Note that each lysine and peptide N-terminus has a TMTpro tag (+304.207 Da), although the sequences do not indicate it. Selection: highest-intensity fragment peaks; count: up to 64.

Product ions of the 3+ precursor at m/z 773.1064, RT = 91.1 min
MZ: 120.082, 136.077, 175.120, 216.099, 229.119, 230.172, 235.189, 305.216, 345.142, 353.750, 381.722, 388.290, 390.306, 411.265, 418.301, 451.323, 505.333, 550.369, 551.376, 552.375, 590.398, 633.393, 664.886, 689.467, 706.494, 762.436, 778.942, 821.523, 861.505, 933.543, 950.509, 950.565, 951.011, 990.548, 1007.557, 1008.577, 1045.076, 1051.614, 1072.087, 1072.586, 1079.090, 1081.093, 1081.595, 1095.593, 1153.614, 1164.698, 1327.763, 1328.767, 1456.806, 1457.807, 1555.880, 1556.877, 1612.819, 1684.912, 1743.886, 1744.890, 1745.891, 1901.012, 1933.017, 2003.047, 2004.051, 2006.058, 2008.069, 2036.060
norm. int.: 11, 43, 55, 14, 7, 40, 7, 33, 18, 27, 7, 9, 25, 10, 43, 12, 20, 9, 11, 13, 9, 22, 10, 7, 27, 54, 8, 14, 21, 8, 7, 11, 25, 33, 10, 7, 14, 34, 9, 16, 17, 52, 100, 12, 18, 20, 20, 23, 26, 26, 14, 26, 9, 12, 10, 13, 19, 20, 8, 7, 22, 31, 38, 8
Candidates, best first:
1. LSQEVEYLTEDVKR [very high]
Elemental formula: C90[13C]14H171N21[15N]4O33; Bonds covered: 12 of 13; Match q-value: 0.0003; Observed mass: 2316.297 Da; Stretches of unproven order: V12-K13
Fragment assignments: imm Y at 136.077; y1 at 175.120; internal-SQ at 216.099; internal-EV at 229.119; whole tag at 305.216; internal-SQE at 345.142; y3²⁺ at 353.750; a1 at 390.306; y4²⁺ at 411.265; b1 at 418.301; b2 at 505.333; y2-NH3 at 590.398; b3 at 633.393; y3-NH3 at 689.467; y3 at 706.494; b4 at 762.436; y4 at 821.523; b5 at 861.505; y5-NH3 at 933.543; y13²⁺ at 950.509; y5 at 950.565; b6 at 990.548; y6 at 1051.614; b7 at 1153.614; y7 at 1164.698; y8 at 1327.763; y8 isotope at 1328.767; y9 at 1456.806; y9 isotope at 1457.807; y10 at 1555.880; y10 isotope at 1556.877; y11 at 1684.912

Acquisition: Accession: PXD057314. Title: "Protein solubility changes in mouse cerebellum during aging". The sample comes from Mus musculus. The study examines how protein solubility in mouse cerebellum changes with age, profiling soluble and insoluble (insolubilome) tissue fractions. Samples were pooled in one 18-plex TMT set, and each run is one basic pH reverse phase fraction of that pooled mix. Experimental condition: run type: fraction series; material: cerebellum; fraction: 64. Cleavage enzyme: trypsin. Instrument = Orbitrap Exploris 480; fragmentation = HCD.